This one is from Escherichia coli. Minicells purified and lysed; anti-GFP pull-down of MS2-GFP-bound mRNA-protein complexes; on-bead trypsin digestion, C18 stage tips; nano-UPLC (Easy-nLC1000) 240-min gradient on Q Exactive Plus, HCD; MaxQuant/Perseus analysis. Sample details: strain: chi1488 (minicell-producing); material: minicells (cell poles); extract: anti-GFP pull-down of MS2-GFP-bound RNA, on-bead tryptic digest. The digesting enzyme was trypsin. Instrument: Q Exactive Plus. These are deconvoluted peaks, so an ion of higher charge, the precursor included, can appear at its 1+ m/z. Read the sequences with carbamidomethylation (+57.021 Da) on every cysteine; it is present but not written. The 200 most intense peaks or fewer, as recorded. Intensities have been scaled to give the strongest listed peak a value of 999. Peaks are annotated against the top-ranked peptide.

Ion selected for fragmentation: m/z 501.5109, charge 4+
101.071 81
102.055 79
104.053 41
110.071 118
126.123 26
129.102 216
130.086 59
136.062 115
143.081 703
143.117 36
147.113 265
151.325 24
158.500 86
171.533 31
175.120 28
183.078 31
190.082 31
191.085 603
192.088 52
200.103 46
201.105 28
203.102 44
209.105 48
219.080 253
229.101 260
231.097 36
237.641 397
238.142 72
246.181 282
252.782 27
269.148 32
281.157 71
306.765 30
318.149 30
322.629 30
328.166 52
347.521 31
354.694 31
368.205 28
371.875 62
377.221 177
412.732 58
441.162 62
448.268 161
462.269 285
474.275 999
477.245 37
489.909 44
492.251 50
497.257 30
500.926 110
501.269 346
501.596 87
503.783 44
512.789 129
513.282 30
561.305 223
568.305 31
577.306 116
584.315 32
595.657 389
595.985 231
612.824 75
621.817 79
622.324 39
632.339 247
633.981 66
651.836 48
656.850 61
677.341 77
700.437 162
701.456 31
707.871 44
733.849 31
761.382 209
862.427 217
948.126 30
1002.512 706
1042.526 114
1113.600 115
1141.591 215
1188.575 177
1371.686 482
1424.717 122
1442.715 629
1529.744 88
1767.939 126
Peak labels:
ion	m/z
y1+	147.113
y2+	246.181
y3+	377.221
y4+	474.275
y4++	237.641
y5+	561.305
y5++	281.157
y6+	632.339
y7+	761.382
y8+	862.427
y16+++	595.657
b2+	219.080
b3+	318.149
b9+	1042.526
b10+	1141.591
b11++	621.817
b12+	1371.686
b13+	1442.715
b14+	1529.744
y1-H2O+	129.102
y1-NH3+	130.086
y16-NH3+	1767.939
b8-H2O++	477.245
b11-H2O++	612.824
b12-H2O++	677.341
b13-H2O+	1424.717
a2+	191.085
a10+	1113.600
precursor-NH3++++	497.257
internal PM-CO	201.105
internal TE-CO	203.102
internal HA	209.105
internal PM	229.101
internal TE	231.097
internal PMV	328.166
Imm-E	102.055
Imm-M	104.053
Imm-H	110.071
a2+ isotope	192.088
y4++ isotope	238.142
b11++ isotope	622.324
Best match: SMVMRTKHAVTEASPMVK
Chance of being right: 99%
Intensity explained: 62%
Cleavages seen: 11 of 17
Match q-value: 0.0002
Observed mass: 2002.014 Da
Order not shown by the fragments: S1-M2, M4-A9